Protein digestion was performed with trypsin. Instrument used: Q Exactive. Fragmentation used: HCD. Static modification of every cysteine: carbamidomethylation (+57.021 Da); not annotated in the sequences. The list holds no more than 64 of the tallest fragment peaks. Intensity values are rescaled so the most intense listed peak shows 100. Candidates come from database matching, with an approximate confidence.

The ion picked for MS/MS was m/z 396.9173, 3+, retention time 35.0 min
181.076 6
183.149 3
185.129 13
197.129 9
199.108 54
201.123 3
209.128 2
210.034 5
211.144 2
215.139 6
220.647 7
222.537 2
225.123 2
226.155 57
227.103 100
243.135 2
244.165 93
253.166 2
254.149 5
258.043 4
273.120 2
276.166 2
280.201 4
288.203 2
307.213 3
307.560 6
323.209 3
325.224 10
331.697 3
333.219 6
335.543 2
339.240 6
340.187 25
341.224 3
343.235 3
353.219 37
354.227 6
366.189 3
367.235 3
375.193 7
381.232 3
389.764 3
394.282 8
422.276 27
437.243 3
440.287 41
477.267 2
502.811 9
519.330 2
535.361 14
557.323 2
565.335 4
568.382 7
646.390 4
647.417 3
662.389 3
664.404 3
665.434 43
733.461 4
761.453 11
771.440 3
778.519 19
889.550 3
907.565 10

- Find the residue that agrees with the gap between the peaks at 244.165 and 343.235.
  Measured gap 99.070 versus residue mass 99.068: a match to valine (V).

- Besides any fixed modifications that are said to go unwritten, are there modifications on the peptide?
  Modifications to report: none.

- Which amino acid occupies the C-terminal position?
  Lysine, written K.

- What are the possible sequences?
  AIPELPKPVPK (very high, 99%)

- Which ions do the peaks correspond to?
  y2 = 244.165; y2-H2O = 226.155; y6 = 665.434; y4 = 440.287; y4-H2O = 422.276; internal-IPE = 340.187; y7 = 778.519; b2 = 185.129; y8 = 907.565; y3-H2O = 325.224; y9^2 = 502.811; y5 = 568.382; y4^2 = 220.647; y6^2 = 333.219; internal-LPK = 339.240; internal-PELPK = 565.335; internal-PELPKP = 662.389; y8-H2O = 889.550; y7^2 = 389.764; y3 = 343.235; internal-PKP = 323.209; internal-PKPVP = 519.330; y9^3 = 335.543